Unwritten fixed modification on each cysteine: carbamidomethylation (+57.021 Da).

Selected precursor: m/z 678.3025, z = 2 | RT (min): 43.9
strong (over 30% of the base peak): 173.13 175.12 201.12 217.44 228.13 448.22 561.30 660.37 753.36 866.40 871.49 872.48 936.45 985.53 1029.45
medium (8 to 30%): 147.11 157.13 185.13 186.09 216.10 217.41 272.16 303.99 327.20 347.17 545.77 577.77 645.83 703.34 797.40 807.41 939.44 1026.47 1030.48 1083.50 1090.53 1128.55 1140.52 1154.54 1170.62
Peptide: SQNSWGTGESFR
Confidence in the match: high, 90%
Could also be: none
Molecular formula: C57H82N18O21 | Calculated mass: 1354.5902 Da | Precursor mass error: +0.2 ppm | Share of listed intensity explained: 11% | Bond coverage: 5 of 11 | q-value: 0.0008 | Source protein: Lamin-B2 (LMNB2, F1MJI7) | Organism: Bos taurus | Measured neutral mass: 1354.590 Da | Residues whose order the peaks leave open: S1-Q2, G6-F11
Explained peaks: 175.12 is y(1), 216.10 is b(2), 753.36 is y(7), 939.44 is y(8), 1026.47 is y(9), 1140.52 is y(10)

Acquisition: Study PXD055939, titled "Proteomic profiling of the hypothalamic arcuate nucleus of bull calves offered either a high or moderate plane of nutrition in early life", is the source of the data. Taxonomy: Bos taurus. Sample conditions: material: hypothalamic arcuate nucleus. Digest: trypsin. Spectra from Q Exactive HF, fragmentation method HCD.